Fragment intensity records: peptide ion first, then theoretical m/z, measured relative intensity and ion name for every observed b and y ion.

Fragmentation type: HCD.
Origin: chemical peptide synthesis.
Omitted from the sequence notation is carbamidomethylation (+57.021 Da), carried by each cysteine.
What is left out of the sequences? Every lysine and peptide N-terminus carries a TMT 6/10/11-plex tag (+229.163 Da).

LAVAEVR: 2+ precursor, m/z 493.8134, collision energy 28
175.119(19.0) y1
274.187(100.0) y2
343.254(9.0) b1
414.291(8.0) b2
474.267(1.0) y4
513.360(10.0) b3
573.336(3.0) y5
584.397(14.0) b4
644.373(11.0) y6
713.440(81.0) b5
812.508(8.0) b6

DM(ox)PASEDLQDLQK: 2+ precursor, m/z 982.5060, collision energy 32
345.197(79.0) b1
376.276(62.0) y1
492.233(33.0) b2
504.334(35.0) y2
589.285(2.0) b3
617.418(100.0) y3
660.322(9.0) b4
732.445(28.0) y4
736.893(6.0) y11++
747.354(4.0) b5
860.504(18.0) y5
876.397(6.0) b6
973.588(51.0) y6
991.424(22.0) b7
1088.615(19.0) y7
1104.508(6.0) b8
1217.657(11.0) y8
1232.567(5.0) b9
1304.690(17.0) y9
1347.594(17.0) b10
1375.727(6.0) y10
1460.678(5.0) b11
1472.779(37.0) y11
1588.736(4.0) b12
1619.815(3.0) y12

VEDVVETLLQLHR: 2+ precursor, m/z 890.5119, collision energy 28
175.119(44.0) y1
312.178(13.0) y2
329.239(38.0) b1
425.262(11.0) y3
458.281(24.0) b2
553.320(40.0) y4
573.308(100.0) b3
672.377(26.0) b4
771.445(19.0) b5
779.489(6.0) y6
803.456(8.0) b12++
880.536(32.0) y7
900.488(27.0) b6
1009.579(22.0) y8
1108.647(25.0) y9
1114.619(6.0) b8
1207.716(61.0) y10
1322.743(19.0) y11
1355.762(8.0) b10
1451.785(25.0) y12
1468.846(15.0) b11
1605.905(12.0) b12